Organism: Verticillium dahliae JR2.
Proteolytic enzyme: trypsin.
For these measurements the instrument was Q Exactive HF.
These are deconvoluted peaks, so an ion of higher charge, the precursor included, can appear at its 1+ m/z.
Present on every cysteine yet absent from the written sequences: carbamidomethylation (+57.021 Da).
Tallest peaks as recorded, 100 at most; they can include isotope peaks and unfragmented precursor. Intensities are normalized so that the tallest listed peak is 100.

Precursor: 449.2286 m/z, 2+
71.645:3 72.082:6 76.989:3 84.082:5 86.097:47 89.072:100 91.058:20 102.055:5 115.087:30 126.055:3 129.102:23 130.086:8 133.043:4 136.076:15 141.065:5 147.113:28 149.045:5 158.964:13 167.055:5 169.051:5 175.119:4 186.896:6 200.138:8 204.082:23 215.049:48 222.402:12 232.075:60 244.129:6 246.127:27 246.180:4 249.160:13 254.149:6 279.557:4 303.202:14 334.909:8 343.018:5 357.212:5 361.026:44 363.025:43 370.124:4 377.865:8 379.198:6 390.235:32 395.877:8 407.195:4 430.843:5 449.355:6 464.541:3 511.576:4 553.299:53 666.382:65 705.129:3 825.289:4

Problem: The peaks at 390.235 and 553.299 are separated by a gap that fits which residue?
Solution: Gap: 163.064 | Match: tyrosine (Y) | Residue mass: 163.063

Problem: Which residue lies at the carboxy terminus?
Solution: K, that is, lysine.

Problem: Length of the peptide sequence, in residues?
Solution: The peptide is 8 residues long.

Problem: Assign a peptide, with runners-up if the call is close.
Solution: ACLYSGVK (99%)

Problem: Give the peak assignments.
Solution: 666.382 y6; 232.075 b2; 553.299 y5; 86.097 L/I immonium; 390.235 y4; 147.113 y1; 204.082 a2; 129.102 y1-H2O; 136.076 Y immonium; 303.202 y3; 130.086 y1-NH3; 72.082 V immonium; 244.129 SGV internal; 84.082 K-NH3 immonium; 407.195 YSGV internal; 133.043 C(cam) immonium; 246.180 y2

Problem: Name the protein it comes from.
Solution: Glutamine synthetase (BJF96_g1685, A0A2J8CCT8), residues 181 to 188.

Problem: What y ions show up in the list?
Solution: y1, y2, y3, y4, y5 and y6.